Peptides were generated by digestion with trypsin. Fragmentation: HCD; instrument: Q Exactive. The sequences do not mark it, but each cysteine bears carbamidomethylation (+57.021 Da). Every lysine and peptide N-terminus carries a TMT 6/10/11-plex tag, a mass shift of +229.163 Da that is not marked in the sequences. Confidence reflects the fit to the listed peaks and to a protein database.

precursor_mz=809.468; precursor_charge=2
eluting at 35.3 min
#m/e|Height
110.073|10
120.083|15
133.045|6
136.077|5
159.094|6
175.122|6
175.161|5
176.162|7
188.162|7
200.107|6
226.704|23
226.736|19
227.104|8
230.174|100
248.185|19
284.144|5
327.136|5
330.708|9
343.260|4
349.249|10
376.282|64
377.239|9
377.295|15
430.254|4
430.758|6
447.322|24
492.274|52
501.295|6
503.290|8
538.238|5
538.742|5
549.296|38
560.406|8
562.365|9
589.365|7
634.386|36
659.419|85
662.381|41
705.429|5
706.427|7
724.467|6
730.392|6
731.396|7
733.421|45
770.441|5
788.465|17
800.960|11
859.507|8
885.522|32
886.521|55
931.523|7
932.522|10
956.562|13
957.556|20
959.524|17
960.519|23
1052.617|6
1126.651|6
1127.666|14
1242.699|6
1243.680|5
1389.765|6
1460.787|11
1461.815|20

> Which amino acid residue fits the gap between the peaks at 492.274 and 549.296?
Gap of 57.022 observed, consistent with residue mass 57.021 for glycine (G).

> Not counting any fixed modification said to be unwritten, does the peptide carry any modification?
No reportable modification.

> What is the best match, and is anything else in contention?
  FDGIAPEPWK	99%

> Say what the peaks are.
230.17,intact tag
659.42,y3
376.28,y1
492.27,b2
733.42,b5
662.38,b4
549.30,b3
634.39,a4
885.52,y5
788.47,y4
959.52,b7
120.08,F immonium
956.56,y6
800.96,precursor-NH3++
349.25,a1
562.37,y2
227.10,internal PE
931.52,a7
159.09,W immonium
1052.62,y7-NH3
705.43,a5
284.14,internal PW